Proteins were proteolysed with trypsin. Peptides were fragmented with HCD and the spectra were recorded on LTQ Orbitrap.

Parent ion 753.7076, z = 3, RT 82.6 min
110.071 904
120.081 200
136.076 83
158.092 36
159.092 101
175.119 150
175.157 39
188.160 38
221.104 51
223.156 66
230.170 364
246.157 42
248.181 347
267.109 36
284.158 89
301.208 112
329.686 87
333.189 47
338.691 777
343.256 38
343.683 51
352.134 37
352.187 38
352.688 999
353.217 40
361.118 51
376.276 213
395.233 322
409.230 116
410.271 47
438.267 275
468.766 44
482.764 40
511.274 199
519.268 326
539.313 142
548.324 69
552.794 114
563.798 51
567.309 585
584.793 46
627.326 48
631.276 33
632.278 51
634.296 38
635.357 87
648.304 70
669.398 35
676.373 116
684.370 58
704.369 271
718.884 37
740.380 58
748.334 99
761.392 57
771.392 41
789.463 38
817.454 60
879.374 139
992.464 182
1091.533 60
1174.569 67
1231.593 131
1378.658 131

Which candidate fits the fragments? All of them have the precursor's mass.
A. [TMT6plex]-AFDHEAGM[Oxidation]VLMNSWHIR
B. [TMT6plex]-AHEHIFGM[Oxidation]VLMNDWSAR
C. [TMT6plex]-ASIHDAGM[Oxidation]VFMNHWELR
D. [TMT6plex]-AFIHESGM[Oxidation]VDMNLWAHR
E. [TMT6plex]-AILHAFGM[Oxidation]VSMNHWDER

Choice B, [TMT6plex]-AHEHIFGM[Oxidation]VLMNDWSAR.

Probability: 99%
Peak annotations:
110.07,Imm-H
120.08,Imm-F
158.09,y1-NH3
159.09,Imm-W
175.12,y1
230.17,intact tag
246.16,y2
267.11,internal-HE
284.16,b3^2
301.21,b1
333.19,y3
343.68,b4-H2O^2
352.13,internal-FGM[Oxidation]
352.69,b4^2
361.12,internal-MND
409.23,b5^2
410.27,a2
438.27,b2
482.76,b6^2
511.27,b7^2
519.27,y4
539.31,a3
567.31,b3
584.79,b8^2
634.30,y5
648.30,y11^2
676.37,a4
704.37,b4
748.33,y6
789.46,a5
817.45,b5
879.37,y7
992.46,y8
1091.53,y9
1174.57,y10-CH4SO
1231.59,y11-CH4SO
1378.66,y12-CH4SO